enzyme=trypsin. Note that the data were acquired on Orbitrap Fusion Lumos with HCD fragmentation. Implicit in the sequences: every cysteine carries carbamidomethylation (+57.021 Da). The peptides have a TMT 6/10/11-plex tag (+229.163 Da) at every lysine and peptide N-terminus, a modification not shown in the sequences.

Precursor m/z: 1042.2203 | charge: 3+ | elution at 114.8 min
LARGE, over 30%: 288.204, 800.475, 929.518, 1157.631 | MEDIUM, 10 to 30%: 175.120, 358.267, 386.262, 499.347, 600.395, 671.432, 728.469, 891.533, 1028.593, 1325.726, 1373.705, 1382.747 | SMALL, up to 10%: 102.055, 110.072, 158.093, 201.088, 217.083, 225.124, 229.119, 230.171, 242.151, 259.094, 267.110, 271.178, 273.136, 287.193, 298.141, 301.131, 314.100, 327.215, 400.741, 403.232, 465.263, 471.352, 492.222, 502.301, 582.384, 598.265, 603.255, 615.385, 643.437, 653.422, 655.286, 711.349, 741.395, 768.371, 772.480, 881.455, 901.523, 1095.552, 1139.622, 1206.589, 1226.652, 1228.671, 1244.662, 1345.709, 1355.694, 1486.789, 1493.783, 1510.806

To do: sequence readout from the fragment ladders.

Since the precursor at m/z 1042.2203 has charge 3+, its neutral mass is 3123.639 Da.

In the y series, reading runs from the C-terminus and begins at water plus a proton (19.018):
y1 175.120: +156.102 = R
y2 288.204: +113.084 = L/I
y3 403.232: +115.028 = D
y4 502.301: +99.069 = V
y5 615.385: +113.084 = L/I
y6 728.469: +113.084 = L/I
y7 891.533: +163.064 = Y
y8 1028.593: +137.060 = H
y10 1228.671: +200.078 = possibly A + E
y11 1325.726: +97.055 = P
y12 1382.747: +57.021 = G
y13 1510.806: +128.059 = Q
Going from the last y ion to the whole peptide (MH+): 1613.84 = residues not identified by this step

b series | from N-terminus | start H+ (1.007):
b1 287.193: +286.186 = G with the terminal +229.16
b2 386.262: +99.069 = V
b3 499.347: +113.085 = L/I
b4 600.395: +101.048 = T
b5 671.432: +71.037 = A
b6 800.475: +129.043 = E
b7 929.518: +129.043 = E
b9 1157.631: +228.113 = possibly D + L/I, or E + V, or M + P
b10 1244.662: +87.031 = S
b11 1373.705: +129.043 = E
b12 1486.789: +113.084 = L/I

The complement of y 1510.806 lies 128.06 from b 1486.789: Q

The steps fix GVLTAEE[228.113]SELQQGP[200.078]HYLLVDLR, where a mass stands for residues that they leave open. L = Leu or Ile.

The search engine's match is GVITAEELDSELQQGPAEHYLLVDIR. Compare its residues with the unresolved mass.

LD accounts for the 228.113 gap (calc. 228.111).
AE accounts for the 200.078 gap (calc. 200.080).
Calculated mass 3123.629 Da; observed 3123.639 Da.

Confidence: very high, 99%
Explained peaks:
175.12: y1 +R
288.20: y2 +I
403.23: y3 +D
502.30: y4 +V
615.39: y5 +L
728.47: y6 +L
891.53: y7 +Y
1028.59: y8 +H
1228.67: y10 +AE
1325.73: y11 +P
1382.75: y12 +G
1510.81: y13 +Q
287.19: b1 +G
386.26: b2 +V
499.35: b3 +I
600.40: b4 +T
671.43: b5 +A
800.48: b6 +E
929.52: b7 +E
1157.63: b9 +LD
1244.66: b10 +S
1373.71: b11 +E
1486.79: b12 +L
158.09: y1-NH3
271.18: y2-NH3
1493.78: y13-NH3
582.38: b4-H2O
653.42: b5-H2O
1139.62: b9-H2O
1226.65: b10-H2O
1355.69: b11-H2O
358.27: a2
471.35: a3
643.44: a5
772.48: a6
901.52: a7
1345.71: a11
201.09: int(AE)
217.08: int(SE)
229.12: int(LD)
242.15: int(LQ)
259.09: int(EE)
267.11: int(EH)
273.14: int(HY-CO)
298.14: int(PAE)
301.13: int(HY)
598.27: int(PAEHY)
711.35: int(PAEHYL)
102.06: immonium E
110.07: immonium H
230.17: tag ion